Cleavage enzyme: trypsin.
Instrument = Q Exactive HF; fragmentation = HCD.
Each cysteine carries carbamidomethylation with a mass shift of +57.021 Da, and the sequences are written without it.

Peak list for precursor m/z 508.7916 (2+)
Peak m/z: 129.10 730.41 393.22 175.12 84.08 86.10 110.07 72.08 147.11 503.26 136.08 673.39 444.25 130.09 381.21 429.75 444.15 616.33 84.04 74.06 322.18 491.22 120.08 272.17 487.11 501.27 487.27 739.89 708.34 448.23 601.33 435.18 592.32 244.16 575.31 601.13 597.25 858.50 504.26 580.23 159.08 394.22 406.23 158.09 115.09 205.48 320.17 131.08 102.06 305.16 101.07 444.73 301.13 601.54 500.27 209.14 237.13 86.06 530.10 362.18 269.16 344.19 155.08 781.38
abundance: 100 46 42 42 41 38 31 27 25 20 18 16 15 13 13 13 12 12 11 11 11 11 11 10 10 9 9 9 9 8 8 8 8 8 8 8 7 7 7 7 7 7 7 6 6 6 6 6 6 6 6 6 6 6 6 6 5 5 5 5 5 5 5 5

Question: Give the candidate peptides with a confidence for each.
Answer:
1) GTKGPGITGTK | secure

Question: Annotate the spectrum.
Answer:
ion	m/z
imm. T	74.06
imm. K-NH3	84.08
imm. L/I	86.10
y1-H2O	129.10
y1-NH3	130.09
a2	131.08
y1	147.11
b2	159.08
b3-H2O	269.16
b4	344.19
y4	406.23
y9++	429.75
precursor-NH3++	500.27
y7	673.39
y8	730.41
y9	858.50

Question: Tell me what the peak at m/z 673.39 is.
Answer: The peak at m/z 673.39 is y7: the last 7 residues (PGITGTK), charge 1+.